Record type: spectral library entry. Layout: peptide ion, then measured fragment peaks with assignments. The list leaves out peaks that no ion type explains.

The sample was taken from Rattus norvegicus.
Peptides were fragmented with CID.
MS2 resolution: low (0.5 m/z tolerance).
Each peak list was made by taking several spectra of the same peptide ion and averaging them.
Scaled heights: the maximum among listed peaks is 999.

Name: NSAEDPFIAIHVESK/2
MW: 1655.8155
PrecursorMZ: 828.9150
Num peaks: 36
273.20 48 b3
345.20 48 y3-H2O
462.40 66 y4
499.30 63 b5-H2O
517.30 173 b5
571.20 112 y10++
599.50 354 y5
600.50 98 y5 M+1
693.20 79 y12++
712.50 159 y6
713.60 58 y6 M+1
728.80 213 y13++
761.40 44 b7
783.50 376 y7
784.60 151 y7 M+1
857.50 81 b8-NH3
874.50 139 b8
875.60 56 b8 M+1
896.70 81 y8
897.60 45 y8 M+1
928.50 60 b9-NH3
945.60 69 b9
1041.60 67 b10-NH3
1058.60 153 b10
1059.60 71 b10 M+1
1140.70 999 y10
1141.80 550 y10 M+1
1195.70 81 b11
1255.80 242 y11
1256.80 161 y11 M+1
1294.80 109 b12
1295.80 67 b12 M+1
1384.80 94 y12
1385.80 59 y12 M+1
1423.80 124 b13
1424.80 90 b13 M+1
Probability: 0.99

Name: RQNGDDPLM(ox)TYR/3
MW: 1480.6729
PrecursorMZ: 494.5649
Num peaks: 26
293.80 102 y4++
338.20 72 y2
343.80 75 b6++
389.90 273 y6-H2O++
392.30 212 b7++
398.90 999 y6++
439.40 448 y3
448.90 797 b8++
456.40 191 y7++ or b4
522.50 395 b9++
568.30 169 y4-H2O
571.30 108 b5
572.60 84 b10++
586.30 877 y4
587.30 236 y4 M+1
668.30 72 b6-H2O
686.30 593 b6
687.30 186 b6 M+1
699.40 76 y5
700.40 28 y5 M+1
783.40 73 b7
784.40 26 b7 M+1
796.40 105 y6
797.50 39 y6 M+1
896.40 65 b8
897.50 30 b8 M+1
Probability: 0.99

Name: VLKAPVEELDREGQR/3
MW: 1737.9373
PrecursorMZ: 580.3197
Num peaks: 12
341.30 21 b3
394.30 25 b4-H2O
412.30 102 b4
413.30 18 b4 M+1
501.80 50 y8++
509.70 490 y13+++
547.40 130 y14+++
626.10 82 b11++
645.40 38 y5
664.60 865 y11++
700.10 813 y12++
764.10 999 y13++
Probability: 0.99

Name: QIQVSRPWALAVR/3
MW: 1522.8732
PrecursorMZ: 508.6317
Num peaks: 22
224.10 53 b2-H2O
345.20 30 y3
347.90 76 b6-H2O++
352.30 44 b3-H2O
353.20 114 b3-NH3
354.20 20 b3-NH3 M+1
407.00 53 y7++
428.50 57 y11+++
451.40 27 b4-H2O
452.20 91 b4-NH3
453.20 19 b4-NH3 M+1
458.30 35 y4
485.00 186 y8++
498.50 82 b8++
502.70 57 precursor-H2O+++
528.60 850 y9++
539.20 33 b5-NH3
578.10 487 y10++
642.10 999 y11++
695.40 22 b6-NH3
812.50 76 y7
813.50 31 y7 M+1
Probability: 0.99

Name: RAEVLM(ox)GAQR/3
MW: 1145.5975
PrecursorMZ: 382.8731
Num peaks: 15
216.10 31 y4++
289.70 540 y5++
303.20 71 y2
346.20 94 y6++
358.80 999 b6++
374.30 48 y3
422.90 75 b8++
431.30 720 y4
432.30 105 y4 M+1
456.30 292 b4
457.30 55 b4 M+1
569.30 349 b5
578.30 320 y5
579.30 64 y5 M+1
716.30 28 b6
Probability: 0.99

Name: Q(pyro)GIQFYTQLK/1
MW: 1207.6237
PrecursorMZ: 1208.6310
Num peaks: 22
410.20 200 b4
411.10 25 b4 M+1
489.30 131 y4
490.40 13 y4 M+1
557.30 999 b5
558.30 153 b5 M+1
652.30 94 y5
653.30 32 y5 M+1
720.20 197 b6
721.20 32 b6 M+1
799.40 98 y6
800.50 23 y6 M+1
803.20 160 b7-H2O
804.30 45 b7-H2O M+1
821.30 137 b7
822.30 32 b7 M+1
927.40 29 y7
931.30 116 b8-H2O
932.40 35 b8-H2O M+1
1062.40 300 b9
1063.40 85 b9 M+1
1190.50 330 precursor-H2O
Probability: 0.99